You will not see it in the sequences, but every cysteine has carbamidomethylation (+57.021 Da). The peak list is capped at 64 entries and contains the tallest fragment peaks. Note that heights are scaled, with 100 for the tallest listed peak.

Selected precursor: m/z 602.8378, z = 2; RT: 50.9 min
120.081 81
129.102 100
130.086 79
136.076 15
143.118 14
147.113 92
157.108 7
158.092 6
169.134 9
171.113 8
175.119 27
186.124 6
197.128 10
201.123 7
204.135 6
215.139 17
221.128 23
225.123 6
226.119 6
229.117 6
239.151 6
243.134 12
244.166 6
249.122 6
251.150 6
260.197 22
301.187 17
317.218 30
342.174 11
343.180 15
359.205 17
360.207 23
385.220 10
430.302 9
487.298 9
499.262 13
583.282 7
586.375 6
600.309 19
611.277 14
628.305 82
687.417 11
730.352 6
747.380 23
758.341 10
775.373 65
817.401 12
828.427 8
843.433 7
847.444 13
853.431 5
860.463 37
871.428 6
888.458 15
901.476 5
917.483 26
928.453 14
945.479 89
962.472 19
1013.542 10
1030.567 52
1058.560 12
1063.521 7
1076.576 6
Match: RVENEFLGLK
Certainty: firm
Alternatives: none in contention
Elemental formula: C54H89N15O16 | Theoretical neutral mass: 1203.6612 Da | Backbone bonds with an ion: 7 of 9 | Order not fixed by the main ion series: R1-E3
Peak annotations: 147.11 y1 | 260.20 y2 | 317.22 y3 | 430.30 y4 | 385.22 b3 | 499.26 b4 | 628.31 b5 | 775.37 b6 | 888.46 b7 | 945.48 b8 | 1058.56 b9 | 129.10 y1-H2O | 130.09 y1-NH3 | 239.15 b2-NH3 | 611.28 b5-NH3 | 758.34 b6-NH3 | 871.43 b7-NH3 | 928.45 b8-NH3 | 600.31 a5 | 747.38 a6 | 860.46 a7 | 917.48 a8 | 1030.57 a9 | 143.12 int(LG-CO) | 171.11 int(LG) | 201.12 int(VE-CO) | 229.12 int(VE) | 120.08 imm F

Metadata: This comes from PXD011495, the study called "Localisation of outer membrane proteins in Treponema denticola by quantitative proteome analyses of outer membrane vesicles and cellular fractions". The sample derives from Treponema denticola ATCC 35405. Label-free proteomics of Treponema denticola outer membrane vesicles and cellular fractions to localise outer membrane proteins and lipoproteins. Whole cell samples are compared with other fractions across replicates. Experimental condition: strain: ATCC 35405. Proteins were proteolysed with trypsin. Recorded on Q Exactive.